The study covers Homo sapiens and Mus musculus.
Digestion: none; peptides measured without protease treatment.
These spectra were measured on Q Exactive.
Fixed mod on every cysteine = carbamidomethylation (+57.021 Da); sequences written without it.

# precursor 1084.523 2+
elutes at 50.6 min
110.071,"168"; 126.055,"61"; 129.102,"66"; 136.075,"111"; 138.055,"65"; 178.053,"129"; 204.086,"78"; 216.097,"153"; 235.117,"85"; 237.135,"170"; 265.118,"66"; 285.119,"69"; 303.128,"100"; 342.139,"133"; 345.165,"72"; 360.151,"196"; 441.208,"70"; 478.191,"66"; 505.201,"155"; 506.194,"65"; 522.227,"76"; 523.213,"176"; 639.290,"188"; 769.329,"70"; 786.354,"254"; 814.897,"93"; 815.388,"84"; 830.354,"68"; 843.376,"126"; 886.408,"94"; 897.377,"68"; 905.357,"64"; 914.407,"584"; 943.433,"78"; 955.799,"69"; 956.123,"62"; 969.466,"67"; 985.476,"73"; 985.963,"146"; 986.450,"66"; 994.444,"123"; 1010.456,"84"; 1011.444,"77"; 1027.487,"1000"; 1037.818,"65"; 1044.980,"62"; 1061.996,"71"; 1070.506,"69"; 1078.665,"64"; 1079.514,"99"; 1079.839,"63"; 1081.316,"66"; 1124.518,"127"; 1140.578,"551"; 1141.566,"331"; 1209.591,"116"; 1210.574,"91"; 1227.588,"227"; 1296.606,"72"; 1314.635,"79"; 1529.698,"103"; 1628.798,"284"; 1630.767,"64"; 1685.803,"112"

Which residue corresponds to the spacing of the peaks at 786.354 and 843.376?
Taking the difference yields 57.022, in agreement with glycine (G), residue mass 57.021.

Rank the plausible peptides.
- VHSSNNFGAILSSTNVGSNTY-(-0.98) | 0.99

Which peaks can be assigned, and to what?
b10 1027.487 | b9 914.407 | b11 1140.578 | y11 1141.566 | b16 1628.798 | b7 786.354 | b12 1227.588 | int GSNT 360.151 | b6 639.290 | y5-NH3 523.213 | b2 237.135 | imm H 110.071 | int TN 216.097 | b20-NH3^2 985.963 | y11-NH3 1124.518 | b8 843.376 | b12-H2O 1209.591 | b17 1685.803 | imm Y 136.075 | int STN 303.128 | a9 886.408 | b16^2 814.897 | b12-NH3 1210.574 | b10-NH3 1010.456 | b13 1314.635 | y10-NH3 1011.444 | y5-H2O 522.227 | b20-H2O^2 985.476 | b7-NH3 769.329 | int STN-H2O 285.119 | b9-NH3 897.377

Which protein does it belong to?
Islet amyloid polypeptide (IAPP, P10997, Homo sapiens), residues 50 to 70.